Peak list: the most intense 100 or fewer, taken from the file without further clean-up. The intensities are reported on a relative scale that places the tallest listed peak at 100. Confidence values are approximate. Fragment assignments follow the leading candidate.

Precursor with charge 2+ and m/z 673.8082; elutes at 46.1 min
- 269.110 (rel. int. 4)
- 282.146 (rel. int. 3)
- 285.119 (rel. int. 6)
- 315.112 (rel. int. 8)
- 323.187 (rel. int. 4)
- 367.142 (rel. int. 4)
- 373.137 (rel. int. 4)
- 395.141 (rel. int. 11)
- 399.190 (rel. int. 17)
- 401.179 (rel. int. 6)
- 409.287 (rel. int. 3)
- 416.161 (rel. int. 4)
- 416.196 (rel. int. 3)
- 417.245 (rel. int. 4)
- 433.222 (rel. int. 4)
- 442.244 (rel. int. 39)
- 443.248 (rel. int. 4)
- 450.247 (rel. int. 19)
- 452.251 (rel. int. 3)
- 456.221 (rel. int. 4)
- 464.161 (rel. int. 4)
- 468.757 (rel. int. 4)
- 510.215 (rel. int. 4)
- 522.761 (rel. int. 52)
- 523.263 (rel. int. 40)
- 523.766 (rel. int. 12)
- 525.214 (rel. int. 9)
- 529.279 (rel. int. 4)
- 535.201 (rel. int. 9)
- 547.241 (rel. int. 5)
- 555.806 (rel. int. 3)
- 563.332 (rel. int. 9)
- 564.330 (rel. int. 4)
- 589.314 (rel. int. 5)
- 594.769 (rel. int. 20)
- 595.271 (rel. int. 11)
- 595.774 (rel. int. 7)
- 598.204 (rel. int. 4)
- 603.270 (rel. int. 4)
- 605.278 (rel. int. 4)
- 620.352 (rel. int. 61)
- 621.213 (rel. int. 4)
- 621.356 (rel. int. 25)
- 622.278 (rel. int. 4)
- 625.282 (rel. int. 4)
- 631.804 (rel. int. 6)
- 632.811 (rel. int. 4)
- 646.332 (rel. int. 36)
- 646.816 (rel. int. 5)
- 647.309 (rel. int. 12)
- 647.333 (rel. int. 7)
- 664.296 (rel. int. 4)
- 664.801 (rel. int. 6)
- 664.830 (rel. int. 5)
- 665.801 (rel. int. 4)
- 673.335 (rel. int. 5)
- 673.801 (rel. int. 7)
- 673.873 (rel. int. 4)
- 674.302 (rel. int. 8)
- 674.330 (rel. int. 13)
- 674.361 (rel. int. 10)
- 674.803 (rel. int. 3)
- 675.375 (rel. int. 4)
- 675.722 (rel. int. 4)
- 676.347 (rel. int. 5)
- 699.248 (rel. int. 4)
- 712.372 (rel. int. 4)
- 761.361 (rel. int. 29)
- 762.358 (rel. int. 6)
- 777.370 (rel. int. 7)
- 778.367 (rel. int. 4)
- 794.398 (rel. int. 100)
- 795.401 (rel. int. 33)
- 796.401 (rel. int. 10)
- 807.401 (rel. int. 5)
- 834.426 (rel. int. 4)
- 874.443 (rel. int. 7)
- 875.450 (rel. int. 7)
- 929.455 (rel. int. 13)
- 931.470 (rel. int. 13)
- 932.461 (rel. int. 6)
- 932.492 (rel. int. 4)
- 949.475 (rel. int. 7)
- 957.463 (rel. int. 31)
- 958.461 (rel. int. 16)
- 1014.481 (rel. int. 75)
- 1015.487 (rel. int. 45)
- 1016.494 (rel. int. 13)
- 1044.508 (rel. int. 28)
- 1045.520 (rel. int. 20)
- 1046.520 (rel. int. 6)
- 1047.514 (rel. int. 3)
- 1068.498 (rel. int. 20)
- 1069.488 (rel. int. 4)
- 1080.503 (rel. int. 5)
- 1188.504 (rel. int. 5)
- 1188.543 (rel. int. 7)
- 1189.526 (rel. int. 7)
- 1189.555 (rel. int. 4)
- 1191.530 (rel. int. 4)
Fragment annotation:
315.11,b3-H2O
395.14,C(pam)GY internal
433.22,y3-NH3
450.25,y3
535.20,b5-H2O
563.33,y4
594.77,y9^2+
595.27,y9^2+ M+1
595.77,y9^2+ M+2
620.35,y5
621.36,y5 M+1
664.80,precursor-H2O^2+
673.80,precursor^2+
674.30,precursor^2+ M+1
674.80,precursor^2+ M+2
777.37,y6-NH3
778.37,y6-NH3 M+1
794.40,y6
795.40,y6 M+1
796.40,y6 M+2
957.46,y7
958.46,y7 M+1
1014.48,y8
1015.49,y8 M+1
1016.49,y8 M+2
1188.54,y9
1189.56,y9 M+1
Matches:
1. GTC(pam)GYC(pam)GLQFR - 99%
Elemental formula: C57H87N17O17S2; Calculated mass: 1345.5907 Da; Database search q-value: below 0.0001; Protein: NADH dehydrogenase [ubiquinone] iron-sulfur protein 6, mitochondrial (NDUFS6, O75380); Protein positions: 110-120; Observed mass: 1345.602 Da

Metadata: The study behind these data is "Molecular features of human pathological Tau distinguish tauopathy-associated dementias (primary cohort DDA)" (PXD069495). The origin of the sample is Homo sapiens. Sample details: material: cerebral cortex; clinical group: Alzheimer disease; extract: sarkosyl-insoluble fraction. Digested with trypsin. For these measurements the instrument was timsTOF Pro.